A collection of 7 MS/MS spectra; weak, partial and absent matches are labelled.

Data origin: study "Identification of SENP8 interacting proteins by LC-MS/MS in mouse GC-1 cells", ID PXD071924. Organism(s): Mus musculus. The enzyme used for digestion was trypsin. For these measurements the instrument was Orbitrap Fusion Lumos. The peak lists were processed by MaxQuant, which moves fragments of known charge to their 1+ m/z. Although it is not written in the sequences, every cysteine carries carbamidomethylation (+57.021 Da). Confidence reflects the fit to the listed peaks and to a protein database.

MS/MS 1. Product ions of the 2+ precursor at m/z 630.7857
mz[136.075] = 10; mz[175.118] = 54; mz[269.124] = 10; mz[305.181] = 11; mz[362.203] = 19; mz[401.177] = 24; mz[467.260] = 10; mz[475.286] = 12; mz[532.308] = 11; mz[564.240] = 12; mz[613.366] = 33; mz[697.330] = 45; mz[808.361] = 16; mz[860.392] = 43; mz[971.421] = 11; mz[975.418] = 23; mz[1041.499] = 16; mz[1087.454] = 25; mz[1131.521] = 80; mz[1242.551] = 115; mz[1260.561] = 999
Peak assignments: 175.118 (y1), 697.330 (y5), 860.392 (y6), 975.418 (y7), 1131.521 (y8), 401.177 (b3), 564.240 (b4), 808.361 (b6), 971.421 (b7), 269.124 (b2-NH3), 1260.561 (precursor), 136.075 (imm. Y)
Possible sequences:
1. ERDYPFYDR (99%)
Formula: C57H77N15O18
Mass error: -0.2 ppm
Order not shown by the fragments: P5-F6

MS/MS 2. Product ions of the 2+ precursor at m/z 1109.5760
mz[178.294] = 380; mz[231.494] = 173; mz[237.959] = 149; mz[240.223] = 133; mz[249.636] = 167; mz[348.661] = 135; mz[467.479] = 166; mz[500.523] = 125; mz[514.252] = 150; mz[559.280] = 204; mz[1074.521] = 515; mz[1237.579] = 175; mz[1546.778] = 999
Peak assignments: 1074.521 (y9), 1237.579 (y10), 1546.778 (y13), 559.280 (b5)
Possible sequences:
1. LSTEQIPVLYPTCNIENVK (60%)

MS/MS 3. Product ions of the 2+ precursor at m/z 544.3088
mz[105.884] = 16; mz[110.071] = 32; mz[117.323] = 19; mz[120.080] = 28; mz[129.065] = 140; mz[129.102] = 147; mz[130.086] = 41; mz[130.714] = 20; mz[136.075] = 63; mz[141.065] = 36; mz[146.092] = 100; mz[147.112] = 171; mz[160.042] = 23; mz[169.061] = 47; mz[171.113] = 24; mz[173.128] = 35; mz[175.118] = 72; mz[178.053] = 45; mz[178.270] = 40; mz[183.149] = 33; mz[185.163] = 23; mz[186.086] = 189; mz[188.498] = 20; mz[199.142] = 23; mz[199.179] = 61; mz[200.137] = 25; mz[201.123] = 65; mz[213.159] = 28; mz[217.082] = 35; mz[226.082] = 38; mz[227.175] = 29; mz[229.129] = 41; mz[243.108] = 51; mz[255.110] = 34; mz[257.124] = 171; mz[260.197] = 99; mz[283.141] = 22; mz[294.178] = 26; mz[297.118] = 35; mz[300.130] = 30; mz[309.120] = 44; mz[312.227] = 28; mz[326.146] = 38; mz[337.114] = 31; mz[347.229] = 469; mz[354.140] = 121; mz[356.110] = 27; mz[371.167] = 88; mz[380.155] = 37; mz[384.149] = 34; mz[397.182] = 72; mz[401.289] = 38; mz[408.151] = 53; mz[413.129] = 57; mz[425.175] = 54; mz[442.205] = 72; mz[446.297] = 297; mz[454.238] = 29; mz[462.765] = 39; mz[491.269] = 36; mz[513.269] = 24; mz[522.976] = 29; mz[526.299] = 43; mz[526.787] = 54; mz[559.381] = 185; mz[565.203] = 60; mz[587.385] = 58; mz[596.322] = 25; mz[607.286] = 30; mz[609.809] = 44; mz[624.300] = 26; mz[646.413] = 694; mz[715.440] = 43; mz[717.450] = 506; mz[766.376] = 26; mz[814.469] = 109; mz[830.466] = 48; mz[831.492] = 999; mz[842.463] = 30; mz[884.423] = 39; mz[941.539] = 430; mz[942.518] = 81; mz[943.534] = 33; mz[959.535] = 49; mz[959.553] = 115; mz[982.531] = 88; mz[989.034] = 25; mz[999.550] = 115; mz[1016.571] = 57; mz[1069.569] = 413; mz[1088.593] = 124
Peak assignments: 147.112 (y1), 260.197 (y2), 347.229 (y3), 446.297 (y4), 559.381 (y5), 646.413 (y6), 717.450 (y7), 831.492 (y8), 959.553 (y9), 1016.571 (y10), 129.065 (b2), 257.124 (b3), 371.167 (b4), 442.205 (b5), 129.102 (y1-H2O), 130.086 (y1-NH3), 814.469 (y8-NH3), 941.539 (y9-H2O), 942.518 (y9-NH3), 999.550 (y10-NH3), 354.140 (b4-NH3), 425.175 (b5-NH3), 229.129 (a3), 173.128 (internal SI-CO), 185.163 (internal IV-CO), 186.086 (internal GQ), 201.123 (internal SI), 213.159 (internal IV), 243.108 (internal QN), 300.130 (internal GQN)
Possible sequences:
1. AGQNASIVSLK (99%)
Formula: C46H82N14O16
Mass error: -0.3 ppm
Order not shown by the fragments: none

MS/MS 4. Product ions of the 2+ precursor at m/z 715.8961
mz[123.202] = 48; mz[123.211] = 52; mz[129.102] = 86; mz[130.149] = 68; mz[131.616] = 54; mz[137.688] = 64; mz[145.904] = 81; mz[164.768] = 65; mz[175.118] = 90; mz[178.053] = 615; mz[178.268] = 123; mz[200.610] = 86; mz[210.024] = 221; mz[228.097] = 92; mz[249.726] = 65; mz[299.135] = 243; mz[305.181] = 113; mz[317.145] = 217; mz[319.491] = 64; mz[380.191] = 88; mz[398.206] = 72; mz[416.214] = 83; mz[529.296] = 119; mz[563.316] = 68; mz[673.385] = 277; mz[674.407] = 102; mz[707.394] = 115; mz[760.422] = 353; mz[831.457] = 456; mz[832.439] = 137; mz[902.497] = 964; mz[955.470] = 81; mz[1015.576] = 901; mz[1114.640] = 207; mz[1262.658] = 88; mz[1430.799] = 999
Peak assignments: 305.181 (y3), 673.385 (y7), 760.422 (y8), 831.457 (y9), 902.497 (y10), 1015.576 (y11), 1114.640 (y12), 317.145 (b4), 416.214 (b5), 529.296 (b6), 129.102 (y1-H2O), 228.097 (b3-H2O), 299.135 (b4-H2O), 398.206 (b5-H2O)
Possible sequences:
1. GSTAVLAASPASLSAK (90%)
Formula: C61H107N17O22
Mass error: -0.0 ppm
Order not shown by the fragments: G1-A4, P10-L13, S14-K16

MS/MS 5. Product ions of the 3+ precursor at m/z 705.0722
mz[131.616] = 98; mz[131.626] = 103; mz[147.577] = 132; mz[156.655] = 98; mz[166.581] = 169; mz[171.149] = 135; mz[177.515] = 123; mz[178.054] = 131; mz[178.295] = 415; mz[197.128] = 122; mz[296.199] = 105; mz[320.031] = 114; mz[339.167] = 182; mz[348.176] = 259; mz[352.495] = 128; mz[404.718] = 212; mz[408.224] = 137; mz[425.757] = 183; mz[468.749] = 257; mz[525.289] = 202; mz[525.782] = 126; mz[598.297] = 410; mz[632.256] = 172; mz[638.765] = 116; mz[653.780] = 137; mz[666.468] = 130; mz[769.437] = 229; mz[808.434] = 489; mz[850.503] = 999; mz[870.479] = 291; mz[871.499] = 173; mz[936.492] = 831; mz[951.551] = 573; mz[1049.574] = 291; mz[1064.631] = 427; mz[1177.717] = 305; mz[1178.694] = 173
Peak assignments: 850.503 (y7), 425.757 (y7++), 951.551 (y8), 1064.631 (y9), 1177.717 (y10), 598.297 (b5), 348.176 (b6++), 808.434 (b7), 404.718 (b7++), 936.492 (b8), 468.749 (b8++), 1049.574 (b9), 525.289 (b9++), 339.167 (b6-H2O++)
Possible sequences:
1. RQPESPLQLLTPTYITKK (90%)
Formula: C96H161N25O28
Mass error: +0.2 ppm
Order not shown by the fragments: R1-S5, P12-K18

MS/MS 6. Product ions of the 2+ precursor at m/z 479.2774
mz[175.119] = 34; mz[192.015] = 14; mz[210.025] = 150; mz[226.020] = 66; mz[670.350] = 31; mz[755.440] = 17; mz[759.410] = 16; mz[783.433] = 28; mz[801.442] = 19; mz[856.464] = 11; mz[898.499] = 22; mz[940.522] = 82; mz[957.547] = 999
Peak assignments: 175.119 (y1), 801.442 (y7), 670.350 (b6), 783.433 (b7), 755.440 (a7), 957.547 (precursor)
Possible sequences:
1. RLEEAALR (90%)
Formula: C40H72N14O13
Mass error: -0.1 ppm
Order not shown by the fragments: L2-A6

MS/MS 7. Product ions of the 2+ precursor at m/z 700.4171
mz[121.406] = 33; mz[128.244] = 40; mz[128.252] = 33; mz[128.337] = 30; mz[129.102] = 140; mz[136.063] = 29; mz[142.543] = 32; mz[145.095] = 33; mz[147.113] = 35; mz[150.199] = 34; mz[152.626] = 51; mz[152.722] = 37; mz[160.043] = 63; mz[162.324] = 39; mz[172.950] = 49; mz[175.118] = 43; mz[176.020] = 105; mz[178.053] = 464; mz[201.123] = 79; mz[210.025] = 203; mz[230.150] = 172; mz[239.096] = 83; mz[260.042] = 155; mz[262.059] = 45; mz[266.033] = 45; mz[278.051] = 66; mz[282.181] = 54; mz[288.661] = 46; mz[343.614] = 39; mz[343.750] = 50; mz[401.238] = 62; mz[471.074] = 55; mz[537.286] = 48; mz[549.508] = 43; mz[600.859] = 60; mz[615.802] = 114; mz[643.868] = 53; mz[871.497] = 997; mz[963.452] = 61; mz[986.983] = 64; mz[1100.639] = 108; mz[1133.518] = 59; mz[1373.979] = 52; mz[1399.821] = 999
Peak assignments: 175.118 (y1), 871.497 (y8), 1100.639 (y10), 643.868 (y12++), 201.123 (b2), 401.238 (b4), 282.181 (b3-H2O), 1399.821 (precursor)
Possible sequences:
1. LSVTKPVLQSATR (98%)
Formula: C61H110N18O19
Mass error: +0.1 ppm
Order not shown by the fragments: P6-T12